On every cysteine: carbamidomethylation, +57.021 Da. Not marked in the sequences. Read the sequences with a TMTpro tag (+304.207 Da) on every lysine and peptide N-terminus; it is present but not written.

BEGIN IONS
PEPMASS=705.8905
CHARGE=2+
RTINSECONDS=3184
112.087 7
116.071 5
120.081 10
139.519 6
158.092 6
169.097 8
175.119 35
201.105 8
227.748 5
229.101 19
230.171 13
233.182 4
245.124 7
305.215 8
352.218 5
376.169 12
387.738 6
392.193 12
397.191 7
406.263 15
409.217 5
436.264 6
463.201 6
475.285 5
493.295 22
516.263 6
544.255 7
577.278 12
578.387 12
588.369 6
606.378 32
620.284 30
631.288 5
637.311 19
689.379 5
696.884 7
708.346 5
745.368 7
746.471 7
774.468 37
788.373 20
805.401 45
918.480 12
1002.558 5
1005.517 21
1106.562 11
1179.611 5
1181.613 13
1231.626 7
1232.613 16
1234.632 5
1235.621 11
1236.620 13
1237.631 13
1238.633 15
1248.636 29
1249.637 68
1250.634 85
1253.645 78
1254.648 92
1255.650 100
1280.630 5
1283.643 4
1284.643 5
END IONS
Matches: {"TSLPAPMFSR": "99%"}
Mods: only the fixed ones
Molecular formula: C57[13C]7H104N14[15N]2O17S
Matched intensity: 38%
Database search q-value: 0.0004
Protein match: Oxysterol-binding protein-related protein 2 (OSBPL2, Q9H1P3)
Neutral mass: 1409.766 Da
Residues whose order the peaks leave open: P6-M7, F8-S9
Ion assignments: imm. R-NH3 112.087; imm. F 120.081; y1-NH3 158.092; y1 175.119; y2-NH3 245.124; intact tag 305.215; int PMF 376.169; y3-NH3 392.193; int PAPM 397.191; b1 406.263; y3 409.217; int PMFS 463.201; b2-H2O 475.285; b2 493.295; int PAPMF 544.255; a3 578.387; b3-H2O 588.369; b3 606.378; y5-NH3 620.284; int PAPMFS 631.288; y5 637.311; precursor-H2O 2+ 696.884; y6 708.346; a5 746.471; b5 774.468; y7-NH3 788.373; y7 805.401; y8 918.480; b7 1002.558; y9 1005.517

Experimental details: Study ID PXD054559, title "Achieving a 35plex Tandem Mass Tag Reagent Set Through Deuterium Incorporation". Biological source: Homo sapiens. Sample details: material: cells. Enzyme used for proteolysis: trypsin. Which fragmentation method? HCD.